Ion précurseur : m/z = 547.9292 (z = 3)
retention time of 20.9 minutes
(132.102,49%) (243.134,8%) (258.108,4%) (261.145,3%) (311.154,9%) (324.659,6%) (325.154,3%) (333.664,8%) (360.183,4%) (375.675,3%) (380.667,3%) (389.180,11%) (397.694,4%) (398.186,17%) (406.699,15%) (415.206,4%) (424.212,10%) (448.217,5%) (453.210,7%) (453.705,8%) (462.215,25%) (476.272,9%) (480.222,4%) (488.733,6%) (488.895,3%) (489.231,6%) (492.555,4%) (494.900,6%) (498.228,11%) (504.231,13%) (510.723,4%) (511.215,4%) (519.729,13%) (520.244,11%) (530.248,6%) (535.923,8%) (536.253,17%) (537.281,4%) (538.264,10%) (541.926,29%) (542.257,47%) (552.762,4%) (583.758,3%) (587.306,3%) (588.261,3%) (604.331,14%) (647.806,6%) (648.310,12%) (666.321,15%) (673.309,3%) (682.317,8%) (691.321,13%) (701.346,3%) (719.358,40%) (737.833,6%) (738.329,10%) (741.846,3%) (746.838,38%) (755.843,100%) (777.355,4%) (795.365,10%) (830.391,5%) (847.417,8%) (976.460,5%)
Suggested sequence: ETHGIQEQDQKSEL, firm
Monoisotopic mass: 1640.7642 Da; Error: +1.0 ppm; Explained intensity: 80%; Bonds covered: 9 of 13; Neutral mass: 1640.766 Da
Explained peaks:
y1 132.102
y2 261.145
y4 476.272
y5 604.331
y6 719.358
y6++ 360.183
y7 847.417
y7++ 424.212
y8 976.460
y8++ 488.733
y9++ 552.762
b5 538.264
b6 666.321
b6++ 333.664
b7 795.365
b7++ 398.186
b8++ 462.215
b9++ 519.729
b10++ 583.758
b11++ 647.806
b12++ 691.321
b13++ 755.843
y2-H2O 243.134
y5-NH3 587.306
y6-H2O 701.346
y7-NH3 830.391
y7-H2O++ 415.206
y8-NH3++ 480.222
b6-H2O 648.310
b6-H2O++ 324.659
b6-NH3++ 325.154
b7-H2O 777.355
b7-H2O++ 389.180
b8-H2O++ 453.210
b8-NH3++ 453.705
b9-H2O++ 510.723
b9-NH3++ 511.215
b12-H2O++ 682.317
b13-H2O++ 746.838
precursor-H2O+++ 541.926
precursor-NH3+++ 542.257
int(QE) 258.108
y8++ M+1 489.231

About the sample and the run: Conditions of this sample: run type: standard. The spectra were recorded with HCD fragmentation. The peptides are synthetic standards.